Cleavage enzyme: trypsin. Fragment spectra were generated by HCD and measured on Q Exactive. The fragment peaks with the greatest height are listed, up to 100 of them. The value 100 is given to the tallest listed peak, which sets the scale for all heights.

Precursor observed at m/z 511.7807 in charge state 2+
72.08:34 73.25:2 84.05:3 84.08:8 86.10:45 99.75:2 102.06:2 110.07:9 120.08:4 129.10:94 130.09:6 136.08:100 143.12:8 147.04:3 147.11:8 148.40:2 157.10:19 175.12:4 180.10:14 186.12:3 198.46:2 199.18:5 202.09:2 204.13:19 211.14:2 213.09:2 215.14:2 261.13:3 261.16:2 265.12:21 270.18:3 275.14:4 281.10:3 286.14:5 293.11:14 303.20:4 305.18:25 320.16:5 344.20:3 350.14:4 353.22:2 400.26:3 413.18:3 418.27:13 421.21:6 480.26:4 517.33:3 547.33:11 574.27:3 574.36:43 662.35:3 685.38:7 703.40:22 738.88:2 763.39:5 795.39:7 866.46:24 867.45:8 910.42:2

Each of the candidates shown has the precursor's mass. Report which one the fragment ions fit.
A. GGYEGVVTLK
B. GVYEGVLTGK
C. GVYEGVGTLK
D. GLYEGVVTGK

GVYEGVLTGK, listed as B.

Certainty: 0.99
What each peak is:
- 136.08: imm Y
- 129.10: a2
- 86.10: imm L/I
- 574.36: y6
- 72.08: imm V
- 305.18: y3
- 866.46: y8
- 703.40: y7
- 265.12: internal YE-CO
- 157.10: b2
- 204.13: y2
- 293.11: internal YE
- 418.27: y4
- 84.08: imm K-NH3
- 147.11: y1
- 685.38: y7-H2O
- 130.09: y1-NH3
- 320.16: b3
- 286.14: internal EGV
- 350.14: internal YEG
- 186.12: y2-H2O
- 517.33: y5
- 84.05: imm E-H2O
- 270.18: internal GVL
- 400.26: y4-H2O
- 102.06: imm E
- 215.14: internal LT